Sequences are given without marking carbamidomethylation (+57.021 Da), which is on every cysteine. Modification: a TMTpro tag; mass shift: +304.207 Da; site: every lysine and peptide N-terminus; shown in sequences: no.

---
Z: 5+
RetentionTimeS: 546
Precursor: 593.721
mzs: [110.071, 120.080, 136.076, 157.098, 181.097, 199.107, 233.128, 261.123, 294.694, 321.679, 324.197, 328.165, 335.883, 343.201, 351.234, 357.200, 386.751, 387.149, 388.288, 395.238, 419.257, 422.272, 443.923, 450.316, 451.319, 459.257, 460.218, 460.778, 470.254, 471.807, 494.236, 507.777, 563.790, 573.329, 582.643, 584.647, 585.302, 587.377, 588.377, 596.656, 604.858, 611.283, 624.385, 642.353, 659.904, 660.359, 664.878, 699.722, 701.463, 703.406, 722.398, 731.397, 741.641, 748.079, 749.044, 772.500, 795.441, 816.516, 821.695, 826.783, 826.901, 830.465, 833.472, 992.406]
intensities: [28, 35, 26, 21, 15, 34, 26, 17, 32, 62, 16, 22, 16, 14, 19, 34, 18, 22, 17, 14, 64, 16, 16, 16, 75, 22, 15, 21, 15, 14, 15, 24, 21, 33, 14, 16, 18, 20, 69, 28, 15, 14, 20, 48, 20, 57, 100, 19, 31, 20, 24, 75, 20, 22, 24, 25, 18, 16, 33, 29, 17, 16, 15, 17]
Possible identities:
- GGPGSAVSPYPTFNPSSDVAALHK | 0.99
Monoisotopic mass: 2963.5638 Da
Explained intensity: 57%
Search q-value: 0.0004
Protein match: Annexin A1 (ANXA1, P04083)
Location: 30-53
Taxon: Homo sapiens
Stretches of unproven order: G1-G2, P3-G4, S8-Y10, P11-T12, F13-N14, P15-D18
Assigned peaks: y1 451.319, y2 588.377, y2^2 294.694, y3 701.463, y3^2 351.234, y4 772.500, y4^2 386.751, y5^2 422.272, y6^2 471.807, y10^2 664.878, y12^2 795.441, y14^3 596.656, b2 419.257, b4 573.329, b5 660.359, b6 731.397, b7 830.465, b5-H2O 642.353, a6 703.406, internal PT-H2O 181.097, internal PT 199.107, internal PY-CO 233.128, internal PY 261.123, internal PSSD 387.149, internal PTFN 460.218, imm. H 110.071, imm. F 120.080, imm. Y 136.076

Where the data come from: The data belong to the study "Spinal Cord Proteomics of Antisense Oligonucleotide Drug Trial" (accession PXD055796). Material from Homo sapiens was analysed. Sample details: run type: fraction series; material: spinal cord tissue; extract: high-pH reversed-phase peptide fraction; fraction: 05. Proteins were cut into peptides with trypsin. Tandem mass spectra were obtained on Orbitrap Astral by means of HCD fragmentation.